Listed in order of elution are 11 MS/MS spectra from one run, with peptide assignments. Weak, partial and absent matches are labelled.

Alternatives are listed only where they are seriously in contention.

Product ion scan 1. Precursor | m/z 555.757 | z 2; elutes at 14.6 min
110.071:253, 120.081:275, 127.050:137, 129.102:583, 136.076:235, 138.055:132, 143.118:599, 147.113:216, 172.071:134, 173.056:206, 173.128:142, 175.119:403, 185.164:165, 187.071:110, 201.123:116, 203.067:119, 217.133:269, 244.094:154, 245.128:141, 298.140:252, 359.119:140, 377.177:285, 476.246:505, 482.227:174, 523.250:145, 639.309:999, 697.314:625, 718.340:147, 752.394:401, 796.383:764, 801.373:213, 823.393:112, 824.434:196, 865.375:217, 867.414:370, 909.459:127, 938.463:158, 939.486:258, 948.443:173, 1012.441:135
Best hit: GDADLYVSDR
Estimated confidence: 0.99
Elemental formula: C46H71N13O19; Explained intensity: 36%
Fragment ions: imm. Y = 136.08, b2 = 173.06, y1 = 175.12, b3 = 244.09, b4 = 359.12, y3 = 377.18, y4 = 476.25, y5 = 639.31, y6 = 752.39, y7 = 867.41, y8 = 938.46

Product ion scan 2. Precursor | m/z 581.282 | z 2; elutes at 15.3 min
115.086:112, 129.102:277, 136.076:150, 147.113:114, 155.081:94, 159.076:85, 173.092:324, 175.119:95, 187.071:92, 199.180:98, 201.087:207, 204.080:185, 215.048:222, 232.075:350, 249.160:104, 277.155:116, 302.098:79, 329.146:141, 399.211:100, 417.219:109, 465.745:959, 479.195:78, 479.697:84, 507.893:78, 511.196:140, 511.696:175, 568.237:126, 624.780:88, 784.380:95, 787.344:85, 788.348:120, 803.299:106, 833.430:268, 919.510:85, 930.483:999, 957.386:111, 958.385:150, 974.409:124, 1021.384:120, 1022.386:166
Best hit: AC(cam)PPSHFAFK
Estimated confidence: 0.90
Elemental formula: C54H76N14O13S; Explained intensity: 47%
Fragment ions: y1-H2O = 129.10, y1 = 147.11, a2 = 204.08, b2 = 232.08, y2-NH3 = 277.16, y7^2 = 417.22, y8^2 = 465.75, y7 = 833.43, y8 = 930.48

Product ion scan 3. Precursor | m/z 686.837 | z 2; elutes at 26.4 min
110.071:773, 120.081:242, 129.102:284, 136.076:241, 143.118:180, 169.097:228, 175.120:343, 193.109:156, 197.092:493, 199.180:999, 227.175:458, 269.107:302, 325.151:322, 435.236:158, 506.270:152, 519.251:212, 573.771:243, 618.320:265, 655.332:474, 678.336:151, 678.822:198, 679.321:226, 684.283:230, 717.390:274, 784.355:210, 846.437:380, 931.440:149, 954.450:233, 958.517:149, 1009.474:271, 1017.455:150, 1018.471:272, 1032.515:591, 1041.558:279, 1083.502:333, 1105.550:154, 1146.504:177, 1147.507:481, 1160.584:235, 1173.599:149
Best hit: IIESFVSSDTM(ox)K
Estimated confidence: 0.90
Elemental formula: C59H97N13O22S; Explained intensity: 23%
Fragment ions: imm. F = 120.08, y1-H2O = 129.10, a2 = 199.18, b2 = 227.18, p-NH3^2 = 678.34, y6 = 684.28, y9 = 1017.46, y10 = 1146.50

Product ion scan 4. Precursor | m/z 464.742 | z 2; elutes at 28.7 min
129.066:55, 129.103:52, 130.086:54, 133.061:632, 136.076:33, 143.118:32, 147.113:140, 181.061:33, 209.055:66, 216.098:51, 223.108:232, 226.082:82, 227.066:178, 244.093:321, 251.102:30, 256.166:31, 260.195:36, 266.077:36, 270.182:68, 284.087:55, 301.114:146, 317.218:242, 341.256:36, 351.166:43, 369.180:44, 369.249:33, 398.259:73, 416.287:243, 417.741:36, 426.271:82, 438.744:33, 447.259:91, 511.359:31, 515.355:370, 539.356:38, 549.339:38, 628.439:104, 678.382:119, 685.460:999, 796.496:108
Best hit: SYEALFAK
Estimated confidence: 0.90
Elemental formula: C44H65N9O13; Explained intensity: 14%
Fragment ions: y1-H2O = 129.10, y1-NH3 = 130.09, imm. Y = 136.08, y1 = 147.11, a2 = 223.11, b2 = 251.10, y5 = 549.34, y6 = 678.38
Likely co-fragmented peptide: DQGIVVGIK (2+), giving b2 = 244.09, y2 = 260.20, b3 = 301.11, y3 = 317.22, y4 = 416.29, y5 = 515.36, y6 = 628.44, y7 = 685.46

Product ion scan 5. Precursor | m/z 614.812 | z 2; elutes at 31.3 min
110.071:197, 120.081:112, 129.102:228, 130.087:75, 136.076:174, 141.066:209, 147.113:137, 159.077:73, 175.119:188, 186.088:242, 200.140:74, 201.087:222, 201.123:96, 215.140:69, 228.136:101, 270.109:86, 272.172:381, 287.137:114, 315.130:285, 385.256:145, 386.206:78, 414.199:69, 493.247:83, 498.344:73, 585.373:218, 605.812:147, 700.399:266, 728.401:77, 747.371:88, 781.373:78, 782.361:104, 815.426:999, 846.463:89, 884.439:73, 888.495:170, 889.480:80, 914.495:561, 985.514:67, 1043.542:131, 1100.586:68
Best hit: GGAEVDDSLLPR
Estimated confidence: 0.99
Elemental formula: C51H85N15O20; Explained intensity: 63%
Fragment ions: y1 = 175.12, b3 = 186.09, int(AE) = 201.09, int(SL) = 201.12, y2 = 272.17, a4 = 287.14, b4 = 315.13, y3 = 385.26, a5 = 386.21, b5 = 414.20, y4 = 498.34, y5 = 585.37, p-H2O^2 = 605.81, y6 = 700.40, y7 = 815.43, y8 = 914.50, y9 = 1043.54

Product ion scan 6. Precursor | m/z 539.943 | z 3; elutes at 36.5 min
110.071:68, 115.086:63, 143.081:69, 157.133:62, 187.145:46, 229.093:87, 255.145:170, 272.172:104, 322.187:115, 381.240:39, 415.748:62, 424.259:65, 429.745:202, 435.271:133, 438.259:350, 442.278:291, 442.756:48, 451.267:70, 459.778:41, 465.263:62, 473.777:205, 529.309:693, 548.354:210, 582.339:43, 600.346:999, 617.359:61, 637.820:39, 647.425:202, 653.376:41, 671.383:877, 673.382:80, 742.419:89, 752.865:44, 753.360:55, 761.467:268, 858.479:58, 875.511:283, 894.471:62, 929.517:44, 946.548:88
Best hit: LTEDLEYHELLDK
Estimated confidence: 0.90
Elemental formula: C72H112N16O26; Explained intensity: 5%
Fragment ions: imm. H = 110.07, a2 = 187.15, y5 = 617.36, y10^2 = 637.82, y12^2 = 752.87, y12^2 iso1 = 753.36
Likely co-fragmented peptide: ALHILVNNAAASGLPR (3+), giving y2 = 272.17, b3 = 322.19, b4 = 435.27, y4 = 442.28, y5 = 529.31, b5 = 548.35, y6 = 600.35, b6 = 647.43, y7 = 671.38, y8 = 742.42, b7 = 761.47, b8 = 875.51, b9 = 946.55

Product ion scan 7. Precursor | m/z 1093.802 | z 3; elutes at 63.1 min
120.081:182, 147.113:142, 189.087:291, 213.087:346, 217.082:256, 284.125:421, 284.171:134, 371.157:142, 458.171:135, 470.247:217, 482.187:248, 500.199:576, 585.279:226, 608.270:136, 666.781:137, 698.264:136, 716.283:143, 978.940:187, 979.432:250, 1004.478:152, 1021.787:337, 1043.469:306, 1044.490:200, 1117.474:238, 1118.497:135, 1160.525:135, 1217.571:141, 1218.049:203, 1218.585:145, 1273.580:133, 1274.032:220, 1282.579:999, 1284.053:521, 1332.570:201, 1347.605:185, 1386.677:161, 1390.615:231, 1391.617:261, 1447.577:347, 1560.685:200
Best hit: SEPDASEPFSFEGPEIIDC(cam)EGC(cam)QIDWHK
Estimated confidence: 0.90
Elemental formula: C142H203N35O51S2; Explained intensity: 72%
Fragment ions: imm. F = 120.08, y1 = 147.11, a2 = 189.09, int(PD) = 213.09, b2 = 217.08, int(PDA) = 284.13, y2 = 284.17, int(PDAS) = 371.16, y3 = 470.25, b5-H2O = 482.19, b5 = 500.20, y4 = 585.28, int(PFSFE) = 608.27, y10^2 = 666.78, b7-H2O = 698.26, b7 = 716.28, y16^2 = 978.94, y26^3 = 1021.79, y8 = 1043.47, y19^2 = 1160.53, y21-H2O^2 = 1273.58, y21-NH3^2 = 1274.03, y21^2 = 1282.58, y10 = 1332.57, y23^2 = 1390.62, y11 = 1447.58, y12 = 1560.69

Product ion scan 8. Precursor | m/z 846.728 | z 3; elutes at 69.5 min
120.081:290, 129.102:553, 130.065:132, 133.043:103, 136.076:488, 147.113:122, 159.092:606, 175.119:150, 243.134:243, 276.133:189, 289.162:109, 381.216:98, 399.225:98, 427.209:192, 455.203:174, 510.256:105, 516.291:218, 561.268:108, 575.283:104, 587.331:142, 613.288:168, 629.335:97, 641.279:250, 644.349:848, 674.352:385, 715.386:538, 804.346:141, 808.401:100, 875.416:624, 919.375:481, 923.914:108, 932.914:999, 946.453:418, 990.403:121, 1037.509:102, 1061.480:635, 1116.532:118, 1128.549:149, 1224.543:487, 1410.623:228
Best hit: LEFQGVPGGGWWYDAC(cam)AGANLNR
Estimated confidence: 0.99
Elemental formula: C114H160N32O33S; Explained intensity: 76%
Fragment ions: imm. F = 120.08, imm. C(cam) = 133.04, imm. Y = 136.08, imm. W = 159.09, y1 = 175.12, b2 = 243.13, int(FQ) = 276.13, y2 = 289.16, int(PGGGW) = 455.20, y4 = 516.29, b5 = 575.28, y5 = 587.33, int(PGGGWW) = 641.28, y6 = 644.35, b6 = 674.35, y7 = 715.39, y8 = 875.42, y17-H2O^2 = 923.91, y17^2 = 932.91, y9 = 946.45, y10 = 1061.48, b11 = 1128.55, y11 = 1224.54, y12 = 1410.62

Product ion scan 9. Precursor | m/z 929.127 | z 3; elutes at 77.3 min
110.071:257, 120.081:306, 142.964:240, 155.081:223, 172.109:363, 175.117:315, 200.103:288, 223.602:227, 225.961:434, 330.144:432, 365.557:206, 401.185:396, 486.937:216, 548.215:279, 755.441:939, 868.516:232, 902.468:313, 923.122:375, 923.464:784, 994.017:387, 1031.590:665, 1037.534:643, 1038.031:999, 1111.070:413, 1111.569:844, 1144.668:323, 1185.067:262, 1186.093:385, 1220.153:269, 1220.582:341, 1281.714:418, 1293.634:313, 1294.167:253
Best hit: QAFAM(ox)FSGELDQYHLYLPLIQER
Estimated confidence: 0.90
Elemental formula: C128H189N31O37S; Explained intensity: 75%
Fragment ions: imm. H = 110.07, imm. F = 120.08, a2 = 172.11, y1 = 175.12, b2 = 200.10, b3-NH3 = 330.14, b4-NH3 = 401.19, b5-NH3 = 548.22, y6 = 755.44, y7 = 868.52, p-H2O^3 = 923.12, p-NH3^3 = 923.46, y16^2 = 994.02, y8 = 1031.59, y17^2 = 1037.53, y17^2 iso1 = 1038.03, y18^2 = 1111.07, y18^2 iso1 = 1111.57, y9 = 1144.67, y10 = 1281.71, y21^2 = 1293.63

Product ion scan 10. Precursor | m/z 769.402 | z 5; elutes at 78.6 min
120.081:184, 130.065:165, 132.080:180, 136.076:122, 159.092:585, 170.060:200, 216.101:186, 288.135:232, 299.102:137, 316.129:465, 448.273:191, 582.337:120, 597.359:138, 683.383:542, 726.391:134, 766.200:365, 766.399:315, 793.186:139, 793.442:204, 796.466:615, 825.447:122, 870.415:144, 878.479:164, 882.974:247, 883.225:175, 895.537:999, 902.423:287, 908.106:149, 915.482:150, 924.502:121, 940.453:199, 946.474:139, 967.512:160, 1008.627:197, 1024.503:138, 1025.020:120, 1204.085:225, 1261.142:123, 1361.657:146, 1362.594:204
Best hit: WEETEGVLQEALDKDSSHPETLINLIVLTQHLGK
Estimated confidence: 0.60
Fragment ions: imm. W = 159.09, a2 = 288.14, b2 = 316.13, y8^2 = 448.27, y5 = 582.34, y6 = 683.38, y7 = 796.47, y8 = 895.54, b24^3 = 908.11, y25^3 = 924.50, y9 = 1008.63, b24^2 = 1361.66

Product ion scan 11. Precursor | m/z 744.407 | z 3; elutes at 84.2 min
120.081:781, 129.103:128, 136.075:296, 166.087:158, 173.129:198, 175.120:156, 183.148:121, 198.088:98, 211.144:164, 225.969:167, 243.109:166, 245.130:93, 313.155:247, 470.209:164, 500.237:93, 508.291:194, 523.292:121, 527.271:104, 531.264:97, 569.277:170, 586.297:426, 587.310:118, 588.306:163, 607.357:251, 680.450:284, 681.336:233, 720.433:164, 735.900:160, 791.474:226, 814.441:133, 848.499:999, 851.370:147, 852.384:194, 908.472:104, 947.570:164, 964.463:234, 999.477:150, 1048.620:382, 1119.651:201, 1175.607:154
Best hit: QNPFVPVGC(cam)LATVGALVYGLR
Estimated confidence: 0.99
Elemental formula: C102H163N27O27S; Explained intensity: 59%
Fragment ions: imm. F = 120.08, imm. Y = 136.08, y1 = 175.12, b2 = 243.11, int(PF) = 245.13, b4-NH3 = 470.21, y4 = 508.29, b5-NH3 = 569.28, b5 = 586.30, y5 = 607.36, y6 = 720.43, y7 = 791.47, y16-H2O^2 = 814.44, y8 = 848.50, y9 = 947.57, b9 = 999.48, y10 = 1048.62, y11 = 1119.65

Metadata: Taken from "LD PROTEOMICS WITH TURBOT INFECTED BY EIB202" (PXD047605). Origin (species): Scophthalmus maximus. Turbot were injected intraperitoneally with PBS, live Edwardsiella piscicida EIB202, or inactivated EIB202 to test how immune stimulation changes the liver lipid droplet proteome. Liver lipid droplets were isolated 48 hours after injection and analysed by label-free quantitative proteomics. Conditions of this sample: material: liver lipid droplets; time: 48 hours post-injection; treatment: PBS injection (control). Digestion protease: trypsin. The fragmentation method was HCD, and the measurements were made on Q Exactive HF.